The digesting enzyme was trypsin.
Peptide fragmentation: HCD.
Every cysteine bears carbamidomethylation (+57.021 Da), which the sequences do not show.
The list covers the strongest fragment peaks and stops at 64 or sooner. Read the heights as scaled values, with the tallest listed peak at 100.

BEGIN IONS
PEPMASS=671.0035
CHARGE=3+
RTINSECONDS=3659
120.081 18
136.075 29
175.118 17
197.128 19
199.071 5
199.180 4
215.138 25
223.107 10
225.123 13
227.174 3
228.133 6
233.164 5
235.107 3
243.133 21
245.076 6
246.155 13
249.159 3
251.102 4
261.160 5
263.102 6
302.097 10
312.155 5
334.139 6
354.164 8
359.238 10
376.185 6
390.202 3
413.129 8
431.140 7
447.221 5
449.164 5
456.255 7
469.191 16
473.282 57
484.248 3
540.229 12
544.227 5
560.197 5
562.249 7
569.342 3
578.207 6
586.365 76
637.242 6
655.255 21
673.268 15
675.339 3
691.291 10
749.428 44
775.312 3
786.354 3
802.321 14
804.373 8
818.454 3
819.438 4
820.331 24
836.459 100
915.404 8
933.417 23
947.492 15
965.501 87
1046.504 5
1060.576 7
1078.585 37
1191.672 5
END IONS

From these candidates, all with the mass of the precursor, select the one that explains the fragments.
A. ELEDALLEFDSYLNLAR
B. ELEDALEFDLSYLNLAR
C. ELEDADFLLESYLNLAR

Result: C, ELEDADFLLESYLNLAR. The b and y ion matches total 8 for A, 8 for B and 15 for C.

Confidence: very strong, 99%
Identified fragments:
120.081 → imm. F
136.075 → imm. Y
175.118 → y1
199.180 → internal-LL-CO
215.138 → a2
223.107 → internal-SY-CO
225.123 → b2-H2O
227.174 → internal-LL
228.133 → internal-LN
233.164 → internal-FL-CO
235.107 → internal-DF-CO
243.133 → b2
245.076 → internal-ED
246.155 → y2
251.102 → internal-SY
261.160 → internal-FL
263.102 → internal-DF
302.097 → internal-DAD
334.139 → internal-ADF
354.164 → b3-H2O
359.238 → y3
376.185 → internal-DFL
431.140 → internal-EDAD
447.221 → internal-ADFL
449.164 → internal-DADF
456.255 → y4-NH3
469.191 → b4-H2O
473.282 → y4
540.229 → b5-H2O
569.342 → y5-NH3
586.365 → y5
655.255 → b6-H2O
673.268 → b6
749.428 → y6
802.321 → b7-H2O
818.454 → y7-H2O
819.438 → y7-NH3
820.331 → b7
836.459 → y7
915.404 → b8-H2O
933.417 → b8
947.492 → y8-H2O
965.501 → y8
1046.504 → b9
1060.576 → y9-H2O
1078.585 → y9
1191.672 → y10